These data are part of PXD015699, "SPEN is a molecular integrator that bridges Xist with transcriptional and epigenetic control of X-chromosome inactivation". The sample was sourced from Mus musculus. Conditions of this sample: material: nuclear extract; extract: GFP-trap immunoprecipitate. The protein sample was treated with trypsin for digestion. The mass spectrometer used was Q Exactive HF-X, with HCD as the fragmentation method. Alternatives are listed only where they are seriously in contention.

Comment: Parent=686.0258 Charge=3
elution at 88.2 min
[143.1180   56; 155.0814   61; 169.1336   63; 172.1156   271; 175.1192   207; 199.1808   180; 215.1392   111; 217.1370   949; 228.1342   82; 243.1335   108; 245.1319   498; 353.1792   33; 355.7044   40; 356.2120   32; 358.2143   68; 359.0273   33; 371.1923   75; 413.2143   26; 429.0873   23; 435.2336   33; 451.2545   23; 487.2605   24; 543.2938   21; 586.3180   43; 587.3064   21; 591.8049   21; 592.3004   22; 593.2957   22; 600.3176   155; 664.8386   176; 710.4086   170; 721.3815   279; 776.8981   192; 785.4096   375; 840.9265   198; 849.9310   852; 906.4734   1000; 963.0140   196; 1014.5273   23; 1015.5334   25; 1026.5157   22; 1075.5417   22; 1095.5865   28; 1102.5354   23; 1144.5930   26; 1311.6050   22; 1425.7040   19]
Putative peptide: MLIEQLENFLDEIHRR
Estimated probability: 99%
Runners-up: n/a
Monoisotopic mass: 2055.0571 Da
Matched intensity: 83%
Source protein: Integrator complex subunit 6 (Ints6, Q6PCM2)
Location: 858-873
Protein's organism: Mus musculus
Order not shown by the fragments: F9-D11, E12-R15
Annotation:
[143.1180   56 [n/a]; 155.0814   61 [n/a]; 169.1336   63 [n/a]; 172.1156   271 [n/a]; 175.1192   207 [y1]; 199.1808   180 [n/a]; 215.1392   111 [internal-IE-CO]; 217.1370   949 [a2]; 228.1342   82 [n/a]; 243.1335   108 [internal-IE]; 245.1319   498 [b2]; 353.1792   33 [internal-IEQ-H2O]; 355.7044   40 [y5^2]; 356.2120   32 [n/a]; 358.2143   68 [b3]; 359.0273   33 [n/a]; 371.1923   75 [internal-IEQ]; 413.2143   26 [n/a]; 429.0873   23 [n/a]; 435.2336   33 [n/a]; 451.2545   23 [y3-NH3]; 487.2605   24 [b4]; 543.2938   21 [y8^2]; 586.3180   43 [n/a]; 587.3064   21 [n/a]; 591.8049   21 [y9-NH3^2]; 592.3004   22 [n/a]; 593.2957   22 [n/a]; 600.3176   155 [y9^2]; 664.8386   176 [y10^2]; 710.4086   170 [y5]; 721.3815   279 [y11^2]; 776.8981   192 [y12-NH3^2]; 785.4096   375 [y12^2]; 840.9265   198 [y13-H2O^2]; 849.9310   852 [y13^2]; 906.4734   1000 [y14^2]; 963.0140   196 [y15^2]; 1014.5273   23 [n/a]; 1015.5334   25 [n/a]; 1026.5157   22 [n/a]; 1075.5417   22 [n/a]; 1095.5865   28 [n/a]; 1102.5354   23 [n/a]; 1144.5930   26 [n/a]; 1311.6050   22 [n/a]; 1425.7040   19 [n/a]]